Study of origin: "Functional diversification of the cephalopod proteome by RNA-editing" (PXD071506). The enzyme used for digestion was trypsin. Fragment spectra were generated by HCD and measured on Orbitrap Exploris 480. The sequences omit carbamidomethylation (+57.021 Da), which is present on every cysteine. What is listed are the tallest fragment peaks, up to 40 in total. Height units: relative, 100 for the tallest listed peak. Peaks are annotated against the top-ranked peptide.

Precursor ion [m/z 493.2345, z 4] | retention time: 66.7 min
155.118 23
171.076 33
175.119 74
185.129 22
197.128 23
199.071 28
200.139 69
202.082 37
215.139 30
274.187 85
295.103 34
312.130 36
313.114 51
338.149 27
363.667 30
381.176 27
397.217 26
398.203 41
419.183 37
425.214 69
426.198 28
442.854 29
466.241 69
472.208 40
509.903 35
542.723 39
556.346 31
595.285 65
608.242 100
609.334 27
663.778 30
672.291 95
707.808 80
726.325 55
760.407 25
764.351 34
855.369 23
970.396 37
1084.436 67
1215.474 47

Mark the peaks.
[(175.119, "y1"), (185.129, "LA internal"), (199.071, "b2-17"), (200.139, "AK internal"), (202.082, "SN internal"), (312.130, "b3-18"), (313.114, "b3-17"), (363.667, "y5^2"), (419.183, "y6-18^2"), (425.214, "b4-18"), (426.198, "b4-17"), (472.208, "y11^3"), (509.903, "y12^3"), (542.723, "y8^2"), (608.242, "y9^2"), (609.334, "b6-18"), (663.778, "y10-17^2"), (672.291, "y10^2"), (707.808, "y11^2"), (726.325, "y5"), (764.351, "y12^2"), (855.369, "y6"), (970.396, "y7"), (1084.436, "y8"), (1215.474, "y9")]

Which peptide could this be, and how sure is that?
QSNILAKMNDEM[Oxidation]EKM[Oxidation]R
Certainty: confident

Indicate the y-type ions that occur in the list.
y1, y5, y6, y7, y8, y9, y10, y11 and y12.

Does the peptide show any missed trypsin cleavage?
Uncut after K7 and K14; total 2.

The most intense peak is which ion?
m/z 608.242 is assigned as y9^2, that is, the last 9 residues (MNDEMEKMR), charge 2+.

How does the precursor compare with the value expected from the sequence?
Error in ppm: +1.1 (calculated m/z 493.2340).